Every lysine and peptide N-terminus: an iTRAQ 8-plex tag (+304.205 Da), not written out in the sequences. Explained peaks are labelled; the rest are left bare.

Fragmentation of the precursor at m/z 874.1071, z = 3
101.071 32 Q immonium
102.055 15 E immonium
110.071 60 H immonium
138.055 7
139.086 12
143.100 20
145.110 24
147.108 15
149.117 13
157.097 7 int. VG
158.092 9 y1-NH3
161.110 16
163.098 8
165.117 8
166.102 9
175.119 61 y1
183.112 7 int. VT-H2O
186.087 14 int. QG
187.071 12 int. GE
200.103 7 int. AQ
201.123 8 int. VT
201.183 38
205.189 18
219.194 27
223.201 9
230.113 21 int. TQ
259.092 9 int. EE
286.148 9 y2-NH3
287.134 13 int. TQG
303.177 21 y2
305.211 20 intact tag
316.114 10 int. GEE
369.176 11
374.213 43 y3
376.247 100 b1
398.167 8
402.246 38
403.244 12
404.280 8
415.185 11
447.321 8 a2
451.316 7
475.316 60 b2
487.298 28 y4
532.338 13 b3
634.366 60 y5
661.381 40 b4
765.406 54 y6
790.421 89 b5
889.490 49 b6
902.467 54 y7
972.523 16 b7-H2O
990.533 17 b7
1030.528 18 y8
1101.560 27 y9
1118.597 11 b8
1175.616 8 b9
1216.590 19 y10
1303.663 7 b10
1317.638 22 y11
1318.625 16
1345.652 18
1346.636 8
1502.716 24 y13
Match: AVGEEVTQGQTDAQHMFLAQR, near certain, 99%
PTMs: only the fixed ones | Monoisotopic mass: 2619.3018 Da | Error: -0.9 ppm | Share of listed intensity explained: 75% | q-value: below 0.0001 | Neutral mass: 2619.299 Da | Residues whose order the peaks leave open: none

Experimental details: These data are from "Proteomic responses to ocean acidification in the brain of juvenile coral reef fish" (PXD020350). Sample organism: Acanthochromis polyacanthus. The sample: material: whole brain; time: juvenile, 5 weeks old; extract: protein, tryptic peptides, SCX fractionated; mixed channels: control and elevated CO2 (short-term, long-term, inter-generational) for sensitive and tolerant parental phenotypes. Digestion of the proteins employed trypsin. Tandem mass spectra were obtained on Q Exactive HF.